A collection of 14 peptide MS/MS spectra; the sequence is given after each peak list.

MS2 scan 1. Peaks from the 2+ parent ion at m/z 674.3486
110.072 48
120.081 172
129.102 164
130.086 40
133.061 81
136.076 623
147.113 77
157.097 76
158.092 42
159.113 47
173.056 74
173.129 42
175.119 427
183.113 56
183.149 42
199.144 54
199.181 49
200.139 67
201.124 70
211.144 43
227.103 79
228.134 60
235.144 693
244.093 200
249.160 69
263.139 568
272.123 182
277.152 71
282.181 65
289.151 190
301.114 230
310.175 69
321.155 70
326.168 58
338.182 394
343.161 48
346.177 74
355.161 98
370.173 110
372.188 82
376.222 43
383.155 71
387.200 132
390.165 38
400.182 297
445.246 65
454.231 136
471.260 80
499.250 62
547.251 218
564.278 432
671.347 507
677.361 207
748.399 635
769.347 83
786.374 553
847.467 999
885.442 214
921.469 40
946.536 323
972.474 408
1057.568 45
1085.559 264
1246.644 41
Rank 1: VYLSVN[+0.9840]GNLPDR [confident, 99%]
PTMs: deamidation on N6; Chemical formula: C59H94N16O20; Calculated mass: 1346.6830 Da; Neutral mass: 1346.683 Da
Peak labels: 136.08 Y immonium; 158.09 y1-NH3; 173.06 N[+0.9840]G internal; 173.13 LS-CO internal; 175.12 y1; 183.11 LS-H2O internal; 183.15 LP-CO internal; 200.14 NL-CO internal; 201.12 LS internal; 211.14 LP internal; 228.13 NL internal; 235.14 a2; 263.14 b2; 272.12 VN[+0.9840]G internal; 326.17 LPD internal; 370.17 y3-NH3; 376.22 b3; 387.20 y3; 400.18 N[+0.9840]GNL internal; 445.25 b4-H2O; 671.35 y6; 769.35 y7-NH3; 786.37 y7; 885.44 y8; 972.47 y9; 1085.56 y10

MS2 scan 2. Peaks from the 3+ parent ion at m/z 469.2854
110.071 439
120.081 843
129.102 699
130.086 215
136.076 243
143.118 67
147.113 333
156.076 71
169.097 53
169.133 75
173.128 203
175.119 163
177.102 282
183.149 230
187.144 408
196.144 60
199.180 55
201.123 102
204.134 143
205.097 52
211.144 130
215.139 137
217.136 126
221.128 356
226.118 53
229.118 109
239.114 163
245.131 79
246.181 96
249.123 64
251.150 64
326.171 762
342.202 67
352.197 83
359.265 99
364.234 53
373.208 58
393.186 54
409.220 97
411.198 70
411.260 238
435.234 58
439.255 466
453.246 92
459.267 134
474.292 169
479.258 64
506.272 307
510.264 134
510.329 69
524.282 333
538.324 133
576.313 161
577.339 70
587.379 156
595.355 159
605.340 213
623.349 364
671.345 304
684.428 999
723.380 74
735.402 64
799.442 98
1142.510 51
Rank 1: ITHTAVVPLDLVK [confident, 99%]
PTMs: none; Chemical formula: C65H112N16O18; Calculated mass: 1404.8341 Da; Neutral mass: 1404.834 Da
Peak labels: 110.07 H immonium; 129.10 y1-H2O; 130.09 y1-NH3; 147.11 y1; 187.14 a2; 215.14 b2; 246.18 y2; 326.17 PLD internal; 342.20 LDL internal; 352.20 b3; 359.27 y3; 409.22 HTAV internal; 411.20 THTA internal; 435.23 b4-H2O; 439.26 PLDL internal; 453.25 b4; 474.29 y4; 506.27 b5-H2O; 524.28 b5; 538.32 PLDLV internal; 587.38 y5; 595.36 a6; 605.34 b6-H2O; 623.35 b6; 684.43 y6

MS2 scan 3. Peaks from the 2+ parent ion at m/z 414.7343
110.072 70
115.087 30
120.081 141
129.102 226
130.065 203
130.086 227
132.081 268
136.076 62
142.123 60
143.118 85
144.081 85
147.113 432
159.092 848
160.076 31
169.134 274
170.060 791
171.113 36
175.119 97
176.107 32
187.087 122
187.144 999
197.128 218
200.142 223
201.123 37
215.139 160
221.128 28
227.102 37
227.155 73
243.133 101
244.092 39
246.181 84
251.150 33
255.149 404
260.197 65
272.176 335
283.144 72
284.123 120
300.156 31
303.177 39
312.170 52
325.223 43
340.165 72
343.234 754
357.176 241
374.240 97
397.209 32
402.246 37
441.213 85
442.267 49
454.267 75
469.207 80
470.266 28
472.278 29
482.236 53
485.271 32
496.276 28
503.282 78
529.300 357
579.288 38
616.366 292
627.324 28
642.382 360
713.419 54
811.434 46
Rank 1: WLGEPVK [confident, 99%]
PTMs: none; Chemical formula: C40H61N9O10; Calculated mass: 827.4541 Da; Neutral mass: 827.454 Da
Peak labels: 129.10 y1-H2O; 130.09 y1-NH3; 147.11 y1; 159.09 W immonium; 246.18 y2; 272.18 a2; 284.12 GEP internal; 300.16 LGE internal; 325.22 y3-H2O; 343.23 y3; 397.21 LGEP internal; 454.27 y4-H2O; 472.28 y4; 529.30 y5; 642.38 y6

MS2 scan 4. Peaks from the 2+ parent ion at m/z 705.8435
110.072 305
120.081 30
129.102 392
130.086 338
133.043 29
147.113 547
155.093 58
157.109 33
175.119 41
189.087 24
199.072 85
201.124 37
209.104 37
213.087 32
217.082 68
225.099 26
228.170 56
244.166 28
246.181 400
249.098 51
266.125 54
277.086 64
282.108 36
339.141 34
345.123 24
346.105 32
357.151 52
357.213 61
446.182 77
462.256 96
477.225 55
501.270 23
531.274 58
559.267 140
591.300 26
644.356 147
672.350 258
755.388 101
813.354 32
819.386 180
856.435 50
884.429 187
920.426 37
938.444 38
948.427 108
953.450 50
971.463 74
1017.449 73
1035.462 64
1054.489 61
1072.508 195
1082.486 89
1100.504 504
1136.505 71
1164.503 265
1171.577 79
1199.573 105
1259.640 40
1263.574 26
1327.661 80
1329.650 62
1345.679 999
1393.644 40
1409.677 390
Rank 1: RC[+57.0215]EIIM[+15.9949]ESEVK selected as M+1 [confident, 99%]
PTMs: carbamidomethylation on C2 and oxidation on M6; Chemical formula: C57H100N16O21S2; Calculated mass: 1408.6690 Da; Neutral mass: 1409.672 Da (M+1 peak)
Peak labels: 129.10 y1-H2O; 130.09 y1-NH3; 133.04 C(cam) immonium; 147.11 y1; 228.17 y2-H2O; 246.18 y2; 357.21 y3-H2O; 446.18 b3; 462.26 y4; 531.27 a4; 559.27 b4; 591.30 y5; 644.36 a5; 672.35 b5; 755.39 b6-CH4SO; 819.39 b6; 884.43 b7-CH4SO; 948.43 b7; 971.46 b8-CH4SO; 1017.45 b8-H2O; 1035.46 b8; 1100.50 b9-CH4SO; 1136.51 a9; 1164.50 b9; 1199.57 b10-CH4SO; 1263.57 b10; 1409.68 precursor

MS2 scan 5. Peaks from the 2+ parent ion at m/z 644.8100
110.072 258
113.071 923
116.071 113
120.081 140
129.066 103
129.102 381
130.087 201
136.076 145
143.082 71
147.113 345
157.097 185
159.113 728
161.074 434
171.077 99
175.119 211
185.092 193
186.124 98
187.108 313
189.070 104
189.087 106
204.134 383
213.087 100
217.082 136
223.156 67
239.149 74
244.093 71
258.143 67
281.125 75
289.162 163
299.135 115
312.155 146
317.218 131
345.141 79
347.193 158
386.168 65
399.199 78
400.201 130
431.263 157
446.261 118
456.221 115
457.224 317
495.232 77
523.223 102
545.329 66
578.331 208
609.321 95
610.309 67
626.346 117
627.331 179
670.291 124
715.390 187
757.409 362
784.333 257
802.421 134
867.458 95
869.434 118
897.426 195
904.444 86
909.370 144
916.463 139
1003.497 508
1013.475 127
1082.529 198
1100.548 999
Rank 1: GMPSNSHFNLGK [confident, 99%]
PTMs: none; Chemical formula: C55H85N17O17S; Calculated mass: 1287.6030 Da; Neutral mass: 1287.605 Da
Peak labels: 110.07 H immonium; 120.08 F immonium; 129.10 y1-H2O; 130.09 y1-NH3; 147.11 y1; 161.07 a2; 186.12 y2-H2O; 187.11 y2-NH3; 189.07 b2; 204.13 y2; 281.13 PSN-H2O internal; 299.14 PSN internal; 317.22 y3; 386.17 PSNS internal; 431.26 y4; 523.22 PSNSH internal; 578.33 y5; 670.29 PSNSHF internal; 715.39 y6; 802.42 y7; 916.46 y8; 1003.50 y9; 1082.53 y10-H2O; 1100.55 y10

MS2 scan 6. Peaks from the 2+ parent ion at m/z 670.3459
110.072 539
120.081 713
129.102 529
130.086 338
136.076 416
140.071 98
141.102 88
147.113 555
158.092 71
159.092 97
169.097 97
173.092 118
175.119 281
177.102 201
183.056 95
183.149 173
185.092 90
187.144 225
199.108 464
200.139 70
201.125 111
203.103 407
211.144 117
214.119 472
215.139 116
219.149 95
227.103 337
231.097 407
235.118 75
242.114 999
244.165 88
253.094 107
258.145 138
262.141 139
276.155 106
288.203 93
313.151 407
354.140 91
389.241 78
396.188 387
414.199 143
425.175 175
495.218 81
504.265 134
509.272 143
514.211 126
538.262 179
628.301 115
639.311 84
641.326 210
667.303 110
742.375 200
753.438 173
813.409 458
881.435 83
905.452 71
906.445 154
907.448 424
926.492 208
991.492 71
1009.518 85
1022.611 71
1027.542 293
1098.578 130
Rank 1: [+27.9949]-NVATIATHDLEK [probable, 90%]
PTMs: formylation on the N-terminus; Chemical formula: C57H94N16O21; Calculated mass: 1338.6779 Da; Neutral mass: 1338.677 Da
Peak labels: 110.07 H immonium; 129.10 y1-H2O; 130.09 y1-NH3; 147.11 y1; 173.09 AT internal; 187.14 TI-CO internal; 214.12 a2; 215.14 TI internal; 242.11 b2; 253.09 HD internal; 258.15 y2-H2O; 276.16 y2; 313.15 b3; 354.14 THD internal; 389.24 y3; 396.19 b4-H2O; 414.20 b4; 425.18 ATHD internal; 495.22 HDLE internal; 504.27 y4; 509.27 b5-H2O; 641.33 y5; 742.38 y6; 813.41 y7; 926.49 y8; 1027.54 y9; 1098.58 y10

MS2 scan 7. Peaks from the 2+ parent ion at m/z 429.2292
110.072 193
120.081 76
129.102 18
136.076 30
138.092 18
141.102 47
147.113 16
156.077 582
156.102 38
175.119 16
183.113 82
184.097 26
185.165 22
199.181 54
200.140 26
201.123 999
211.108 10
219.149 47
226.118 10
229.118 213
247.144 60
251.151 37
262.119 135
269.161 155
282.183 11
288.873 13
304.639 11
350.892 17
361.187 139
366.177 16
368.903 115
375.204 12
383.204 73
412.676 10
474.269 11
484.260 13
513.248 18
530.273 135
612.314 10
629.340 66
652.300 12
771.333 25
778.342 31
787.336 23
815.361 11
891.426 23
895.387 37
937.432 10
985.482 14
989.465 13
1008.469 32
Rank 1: DLVFNLH [confident, 99%]
PTMs: none; Chemical formula: C40H60N10O11; Calculated mass: 856.4443 Da; Neutral mass: 856.444 Da
Peak labels: 110.07 H immonium; 120.08 F immonium; 156.08 y1; 201.12 a2; 211.11 b2-H2O; 219.15 VF-CO internal; 229.12 b2; 247.14 VF internal; 251.15 y2-H2O; 262.12 FN internal; 269.16 y2; 361.19 VFN internal; 366.18 y3-NH3; 375.20 FNL internal; 383.20 y3; 474.27 LVFN internal; 513.25 y4-NH3; 530.27 y4; 612.31 y5-NH3; 629.34 y5

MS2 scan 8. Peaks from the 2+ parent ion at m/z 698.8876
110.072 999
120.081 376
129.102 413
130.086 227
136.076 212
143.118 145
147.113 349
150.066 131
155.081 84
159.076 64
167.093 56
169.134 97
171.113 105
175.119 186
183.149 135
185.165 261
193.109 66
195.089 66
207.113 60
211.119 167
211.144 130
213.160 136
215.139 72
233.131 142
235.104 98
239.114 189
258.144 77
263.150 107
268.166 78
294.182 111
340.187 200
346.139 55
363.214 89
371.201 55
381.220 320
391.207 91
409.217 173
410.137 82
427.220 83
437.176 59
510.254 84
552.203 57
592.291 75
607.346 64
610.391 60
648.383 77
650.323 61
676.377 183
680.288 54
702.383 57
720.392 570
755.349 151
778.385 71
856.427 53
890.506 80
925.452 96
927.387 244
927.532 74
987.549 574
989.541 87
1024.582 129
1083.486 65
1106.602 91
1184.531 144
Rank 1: GITHPGIPLESFK selected as M+1 [confident, 99%]
PTMs: none; Chemical formula: C65H102N16O18; Calculated mass: 1394.7558 Da; Neutral mass: 1395.761 Da (M+1 peak)
Peak labels: 110.07 H immonium; 120.08 F immonium; 129.10 y1-H2O; 130.09 y1-NH3; 143.12 a2; 147.11 y1; 155.08 PG internal; 171.11 b2; 183.15 IP-CO internal; 211.12 TH-CO internal; 211.14 IP internal; 215.14 IT internal; 239.11 TH internal; 268.17 PGI internal; 294.18 y2; 340.19 PLE internal; 391.21 b4-H2O; 409.22 b4; 427.22 PLES internal; 510.25 y4; 607.35 PGIPLE internal; 648.38 a7; 676.38 b7; 702.38 y6-H2O; 720.39 y6; 890.51 y8; 987.55 y9; 1106.60 y10-H2O

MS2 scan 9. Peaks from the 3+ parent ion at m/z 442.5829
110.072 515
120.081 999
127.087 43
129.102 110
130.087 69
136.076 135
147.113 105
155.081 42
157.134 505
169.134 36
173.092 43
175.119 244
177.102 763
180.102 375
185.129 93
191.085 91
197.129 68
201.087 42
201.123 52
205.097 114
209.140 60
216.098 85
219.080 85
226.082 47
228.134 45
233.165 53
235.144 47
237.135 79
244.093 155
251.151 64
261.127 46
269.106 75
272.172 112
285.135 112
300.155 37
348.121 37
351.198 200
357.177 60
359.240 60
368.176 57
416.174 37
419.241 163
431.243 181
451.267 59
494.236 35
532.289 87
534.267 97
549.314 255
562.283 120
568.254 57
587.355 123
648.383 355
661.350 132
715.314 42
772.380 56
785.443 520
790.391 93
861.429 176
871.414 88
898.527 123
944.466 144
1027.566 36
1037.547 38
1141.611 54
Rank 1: ALNELHVW[+3.9949]LAR [probable, 90%]
PTMs: oxidation to kynurenine on W8; Chemical formula: C60H96N18O16; Calculated mass: 1324.7252 Da; Neutral mass: 1324.727 Da
Peak labels: 110.07 H immonium; 157.13 a2; 175.12 y1; 185.13 b2; 357.18 LNE internal; 359.24 y3; 494.24 NELH internal; 532.29 y4-NH3; 549.31 y4; 648.38 y5; 785.44 y6; 898.53 y7; 1027.57 y8; 1141.61 y9

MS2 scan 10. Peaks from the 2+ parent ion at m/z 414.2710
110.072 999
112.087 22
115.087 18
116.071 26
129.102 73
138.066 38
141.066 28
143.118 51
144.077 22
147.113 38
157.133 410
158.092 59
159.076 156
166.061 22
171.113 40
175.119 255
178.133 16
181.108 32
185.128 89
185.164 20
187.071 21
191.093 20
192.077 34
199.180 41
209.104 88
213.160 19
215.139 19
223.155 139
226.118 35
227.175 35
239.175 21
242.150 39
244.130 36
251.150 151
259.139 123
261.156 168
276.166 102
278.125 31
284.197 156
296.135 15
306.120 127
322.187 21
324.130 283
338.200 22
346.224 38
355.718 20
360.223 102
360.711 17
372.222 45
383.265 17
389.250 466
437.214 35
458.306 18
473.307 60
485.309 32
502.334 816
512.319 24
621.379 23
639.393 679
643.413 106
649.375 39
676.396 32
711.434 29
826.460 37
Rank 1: ALGIIVNK [probable, 85%]
PTMs: none; Chemical formula: C38H70N10O10; Calculated mass: 826.5276 Da; Neutral mass: 826.527 Da
Peak labels: 129.10 y1-H2O; 147.11 y1; 157.13 a2; 185.13 b2; 242.15 b3; 244.13 y2-NH3; 261.16 y2; 360.22 y3; 473.31 y4; 643.41 y6

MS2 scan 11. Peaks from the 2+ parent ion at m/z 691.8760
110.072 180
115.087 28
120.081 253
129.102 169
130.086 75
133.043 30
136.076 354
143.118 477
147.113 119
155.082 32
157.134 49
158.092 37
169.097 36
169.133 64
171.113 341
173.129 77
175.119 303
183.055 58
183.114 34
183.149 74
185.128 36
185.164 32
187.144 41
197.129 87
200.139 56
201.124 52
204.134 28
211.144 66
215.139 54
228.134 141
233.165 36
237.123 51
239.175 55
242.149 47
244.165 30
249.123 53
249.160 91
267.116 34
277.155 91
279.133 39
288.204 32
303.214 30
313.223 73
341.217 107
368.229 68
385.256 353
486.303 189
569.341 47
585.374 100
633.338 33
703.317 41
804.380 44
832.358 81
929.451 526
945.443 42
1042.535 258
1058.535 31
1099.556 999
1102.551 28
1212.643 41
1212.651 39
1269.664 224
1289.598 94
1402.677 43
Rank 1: IGIGLD[-18.0106]C[+57.0215]SVTPLR [probable, 85%]; IGIGLDC[+57.0215]S[-18.0106]VTPLR [unlikely, 5%]
The site of the modification is ambiguous.
PTMs: dehydration on D6 and carbamidomethylation on C7; Chemical formula: C60H103N17O18S; Calculated mass: 1381.7388 Da; Neutral mass: 1381.737 Da
Peak labels, taking the likeliest candidate: 133.04 C(cam) immonium; 143.12 a2; 158.09 y1-NH3; 171.11 b2; 173.13 VT-CO internal; 175.12 y1; 183.11 VT-H2O internal; 183.15 PL-CO internal; 201.12 VT internal; 211.14 PL internal; 228.13 GIG internal; 288.20 y2; 313.22 a4; 341.22 b4; 368.23 y3-NH3; 385.26 y3; 486.30 y4; 585.37 y5; 929.45 y8; 1042.54 y9; 1099.56 y10; 1212.64 y11; 1269.66 y12

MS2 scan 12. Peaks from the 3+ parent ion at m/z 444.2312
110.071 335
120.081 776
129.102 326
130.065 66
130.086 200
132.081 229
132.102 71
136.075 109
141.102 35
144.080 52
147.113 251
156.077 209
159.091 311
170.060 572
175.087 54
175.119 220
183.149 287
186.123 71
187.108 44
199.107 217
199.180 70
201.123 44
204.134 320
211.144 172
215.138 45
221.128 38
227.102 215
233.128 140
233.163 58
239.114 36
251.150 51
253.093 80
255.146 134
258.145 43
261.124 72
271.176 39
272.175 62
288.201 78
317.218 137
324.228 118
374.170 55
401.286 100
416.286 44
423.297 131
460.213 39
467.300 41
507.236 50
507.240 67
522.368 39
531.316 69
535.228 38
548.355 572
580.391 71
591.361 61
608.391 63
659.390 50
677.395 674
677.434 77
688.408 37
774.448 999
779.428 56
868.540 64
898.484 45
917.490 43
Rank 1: WIDHTFDVLGK [confident, 98%]
PTMs: none; Chemical formula: C63H91N15O17; Calculated mass: 1329.6717 Da; Neutral mass: 1329.672 Da
Peak labels: 110.07 H immonium; 120.08 F immonium; 129.10 y1-H2O; 130.09 y1-NH3; 147.11 y1; 159.09 W immonium; 186.12 y2-H2O; 187.11 y2-NH3; 204.13 y2; 272.18 a2; 317.22 y3; 416.29 y4; 531.32 y5; 779.43 y7; 898.48 y8-H2O

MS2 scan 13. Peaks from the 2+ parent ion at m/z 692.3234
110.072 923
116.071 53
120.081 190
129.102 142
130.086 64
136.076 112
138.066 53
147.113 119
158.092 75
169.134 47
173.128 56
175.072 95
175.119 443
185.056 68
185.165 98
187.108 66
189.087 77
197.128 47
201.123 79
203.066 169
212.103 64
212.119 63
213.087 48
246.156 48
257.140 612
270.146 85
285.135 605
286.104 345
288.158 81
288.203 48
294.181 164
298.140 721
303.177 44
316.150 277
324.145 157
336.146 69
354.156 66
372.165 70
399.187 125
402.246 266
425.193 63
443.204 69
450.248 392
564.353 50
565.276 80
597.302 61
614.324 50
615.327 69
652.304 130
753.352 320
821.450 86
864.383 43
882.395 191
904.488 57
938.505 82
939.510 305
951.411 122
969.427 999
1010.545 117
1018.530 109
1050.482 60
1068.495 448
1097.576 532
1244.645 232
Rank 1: N[+0.9840]SIVSETSDFQR [confident, 98%]
PTMs: deamidation on N1; Chemical formula: C57H90N16O24; Calculated mass: 1382.6314 Da; Neutral mass: 1382.632 Da
Peak labels: 120.08 F immonium; 158.09 y1-NH3; 173.13 SI-CO internal; 175.07 a2; 175.12 y1; 185.06 b2-H2O; 187.11 VS internal; 189.09 TS internal; 201.12 SI internal; 203.07 b2; 288.16 a3; 298.14 b3-H2O; 303.18 y2; 316.15 b3; 450.25 y3; 565.28 y4; 652.30 y5; 753.35 y6; 864.38 y7-H2O; 882.40 y7; 951.41 y8-H2O; 969.43 y8; 1050.48 y9-H2O; 1068.50 y9

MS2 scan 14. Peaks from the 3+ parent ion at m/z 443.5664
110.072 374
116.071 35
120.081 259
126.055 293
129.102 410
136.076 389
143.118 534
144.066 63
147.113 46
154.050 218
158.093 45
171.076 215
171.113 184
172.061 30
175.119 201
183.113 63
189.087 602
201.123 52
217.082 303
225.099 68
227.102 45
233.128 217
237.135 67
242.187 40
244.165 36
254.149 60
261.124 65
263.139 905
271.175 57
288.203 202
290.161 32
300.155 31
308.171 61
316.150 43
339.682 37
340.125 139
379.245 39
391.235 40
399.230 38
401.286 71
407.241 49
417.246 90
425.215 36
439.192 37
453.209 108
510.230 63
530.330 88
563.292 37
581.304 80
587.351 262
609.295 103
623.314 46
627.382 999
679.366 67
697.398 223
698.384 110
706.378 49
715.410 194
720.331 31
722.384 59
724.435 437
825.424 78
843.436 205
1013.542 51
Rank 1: SEVAVHSDIKPF [confident, 99%]
PTMs: none; Chemical formula: C60H93N15O19; Calculated mass: 1327.6772 Da; Neutral mass: 1327.677 Da
Peak labels: 110.07 H immonium; 120.08 F immonium; 189.09 a2; 217.08 b2; 263.14 y2; 300.16 EVA internal; 308.17 AVH internal; 316.15 b3; 340.13 HSD internal; 391.24 y3; 407.24 VAVH internal; 439.19 VHSD internal; 453.21 HSDI internal; 623.31 b6; 706.38 y6; 825.42 y7-H2O; 843.44 y7; 1013.54 y9

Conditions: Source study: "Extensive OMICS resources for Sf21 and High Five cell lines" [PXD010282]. Species in the dataset: Spodoptera frugiperda and Trichoplusia ni. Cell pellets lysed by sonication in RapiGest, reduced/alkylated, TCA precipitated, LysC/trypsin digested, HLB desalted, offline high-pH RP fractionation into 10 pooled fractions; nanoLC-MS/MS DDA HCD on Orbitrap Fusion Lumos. Proteins were digested with trypsin. Multiply charged fragments may be listed at their singly charged m/z, since the data were charge-deconvoluted.